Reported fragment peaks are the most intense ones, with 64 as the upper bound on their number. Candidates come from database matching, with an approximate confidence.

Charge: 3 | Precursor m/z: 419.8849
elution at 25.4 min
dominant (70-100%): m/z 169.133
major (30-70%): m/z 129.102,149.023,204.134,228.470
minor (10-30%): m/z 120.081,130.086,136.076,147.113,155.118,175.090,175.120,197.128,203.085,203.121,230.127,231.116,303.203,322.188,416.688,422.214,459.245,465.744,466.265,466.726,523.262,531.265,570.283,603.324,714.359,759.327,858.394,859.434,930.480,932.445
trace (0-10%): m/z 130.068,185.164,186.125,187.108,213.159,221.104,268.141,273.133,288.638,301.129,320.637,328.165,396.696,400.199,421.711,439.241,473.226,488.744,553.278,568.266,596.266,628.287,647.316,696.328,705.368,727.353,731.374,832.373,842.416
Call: PVMAQQHYVGK
Certainty: 99%
Alternatives: -
Mods: none | Molecular formula: C56H88N16O15S | Monoisotopic mass: 1256.6336 Da | Mass error: -0.6 ppm | Matched intensity: 55% | Bond coverage: 8 of 10 | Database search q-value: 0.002 | Source protein: Zinc finger protein 346 (ZNF346, Q9UL40) | Position in protein: 197-207 | Species: Homo sapiens | Stretches of unproven order: P1-V2
Fragment matches:
* 147.11 = y1
* 204.13 = y2
* 303.20 = y3
* 466.27 = y4
* 603.32 = y5
* 859.43 = y7
* 930.48 = y8
* 465.74 = y8++
* 531.27 = y9++
* 197.13 = b2
* 328.17 = b3
* 396.70 = b7++
* 129.10 = y1-H2O
* 130.09 = y1-NH3
* 186.13 = y2-H2O
* 187.11 = y2-NH3
* 714.36 = y6-NH3
* 842.42 = y7-NH3
* 421.71 = y7-NH3++
* 169.13 = a2
* 175.09 = int. MA-CO
* 203.09 = int. MA
* 203.12 = int. VM-CO
* 231.12 = int. VM
* 273.13 = int. HY-CO
* 301.13 = int. HY
* 400.20 = int. HYV
* 136.08 = Imm-Y

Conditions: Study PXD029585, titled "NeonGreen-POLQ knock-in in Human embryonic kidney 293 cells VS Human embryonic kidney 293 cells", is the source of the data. Material from Homo sapiens was analysed. Enzyme used for proteolysis: trypsin. Instrument = Orbitrap Exploris 480; fragmentation = HCD.